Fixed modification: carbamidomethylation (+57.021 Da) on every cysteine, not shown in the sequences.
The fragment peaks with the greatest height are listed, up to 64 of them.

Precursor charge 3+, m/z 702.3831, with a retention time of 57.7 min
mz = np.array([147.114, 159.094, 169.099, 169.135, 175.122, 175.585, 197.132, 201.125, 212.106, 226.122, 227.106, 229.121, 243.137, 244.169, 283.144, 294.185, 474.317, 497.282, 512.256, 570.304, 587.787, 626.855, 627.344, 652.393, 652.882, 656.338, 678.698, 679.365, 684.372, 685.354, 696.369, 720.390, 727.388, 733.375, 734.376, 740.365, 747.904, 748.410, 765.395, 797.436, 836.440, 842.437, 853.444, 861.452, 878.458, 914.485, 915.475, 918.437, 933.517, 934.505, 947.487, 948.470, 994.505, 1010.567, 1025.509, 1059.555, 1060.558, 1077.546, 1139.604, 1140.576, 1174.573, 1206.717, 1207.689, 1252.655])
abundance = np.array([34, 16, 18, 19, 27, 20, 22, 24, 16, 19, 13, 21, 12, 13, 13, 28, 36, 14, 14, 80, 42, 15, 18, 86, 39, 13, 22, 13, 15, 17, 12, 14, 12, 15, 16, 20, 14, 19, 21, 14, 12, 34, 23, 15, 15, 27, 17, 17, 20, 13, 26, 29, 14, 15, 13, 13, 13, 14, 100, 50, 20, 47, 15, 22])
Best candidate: APNTQVEILPQGHESPIFK
Assignment confidence: 99%
Modifications: none
Calculated mass: 2104.0953 Da
From protein: Macrophage-capping protein (CAPG, P40121)
Measured neutral mass: 2104.127 Da
Peptide ends: one end was not made by the enzyme
Order taken from the database: P10-Q11, G12-H13, E14-I17
Fragment assignments: 147.114 y1 | 169.099 b2 | 283.144 b3 | 294.185 y2 | 512.256 b5 | 570.304 y10²⁺ | 626.855 y11²⁺ | 678.698 y18³⁺ | 684.372 b13-H2O²⁺ | 696.369 precursor-H2O³⁺ | 720.390 y6 | 740.365 b7 | 747.904 y13²⁺ | 748.410 y13²⁺ 13C | 797.436 y14²⁺ | 853.444 b8 | 861.452 y15²⁺ | 914.485 y8 | 1025.509 y9-NH3 | 1139.604 y10 | 1252.655 y11

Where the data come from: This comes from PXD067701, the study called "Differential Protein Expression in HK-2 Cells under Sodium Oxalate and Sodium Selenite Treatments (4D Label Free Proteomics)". Biological source: Homo sapiens. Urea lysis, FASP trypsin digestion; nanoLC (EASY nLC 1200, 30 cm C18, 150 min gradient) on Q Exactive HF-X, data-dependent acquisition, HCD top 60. Conditions of this sample: strain: HK-2; material: cells; treatment: sodium oxalate. The protease used was trypsin. These are HCD spectra.